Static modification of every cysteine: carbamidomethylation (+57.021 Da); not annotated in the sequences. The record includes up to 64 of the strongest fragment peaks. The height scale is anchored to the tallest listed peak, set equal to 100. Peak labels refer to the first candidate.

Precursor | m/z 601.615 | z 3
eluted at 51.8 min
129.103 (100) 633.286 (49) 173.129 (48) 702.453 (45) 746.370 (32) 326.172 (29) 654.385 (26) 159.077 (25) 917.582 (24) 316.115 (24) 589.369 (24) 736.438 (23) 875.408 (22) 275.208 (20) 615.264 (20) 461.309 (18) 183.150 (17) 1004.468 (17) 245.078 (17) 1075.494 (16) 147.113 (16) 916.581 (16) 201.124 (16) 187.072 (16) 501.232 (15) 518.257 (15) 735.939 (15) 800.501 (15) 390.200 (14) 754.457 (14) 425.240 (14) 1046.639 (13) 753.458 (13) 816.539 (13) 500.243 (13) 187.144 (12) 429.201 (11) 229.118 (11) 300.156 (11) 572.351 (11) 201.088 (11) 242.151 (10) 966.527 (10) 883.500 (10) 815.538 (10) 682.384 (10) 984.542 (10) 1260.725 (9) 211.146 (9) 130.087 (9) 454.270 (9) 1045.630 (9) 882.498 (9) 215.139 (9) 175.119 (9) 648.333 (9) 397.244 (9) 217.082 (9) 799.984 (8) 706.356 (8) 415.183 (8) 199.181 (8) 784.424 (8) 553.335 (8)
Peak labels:
* 147.113 = y1
* 390.200 = y3
* 518.257 = y4
* 633.286 = y5
* 746.370 = y6
* 875.408 = y7
* 1075.494 = y9
* 187.072 = b2
* 300.156 = b3
* 415.183 = b4
* 615.264 = b6
* 129.103 = y1-18
* 130.087 = y1-17
* 500.243 = y4-18
* 501.232 = y4-17
* 429.201 = y7-18^2
* 159.077 = a2
* 316.115 = internal-N[Deamidated]EA
Peptide candidates:
1) DALN[Deamidated]EALAEELDQNEK 0.98
Modified residues: deamidation on N4
Calculated mass: 1801.8218 Da
Backbone bonds with an ion: 11 of 15
Neutral mass: 1801.823 Da
Order taken from the database: D1-A2, E5-A6, A8-E9, N14-E15

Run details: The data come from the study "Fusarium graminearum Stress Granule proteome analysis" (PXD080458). Sample from Fusarium graminearum. The study characterises heat shock-induced stress granule-like structures in the wheat pathogen Fusarium graminearum, using purification followed by RNA-seq and proteomics. Proteins in the stress granule-enriched fraction were compared with whole-cell lysate under heat shock to find putative stress granule components, such as the mRNA export factor FgYra1. The sample: extract: stress granule-enriched fraction. The peptides come from proteins digested with trypsin. Data were collected on Q Exactive.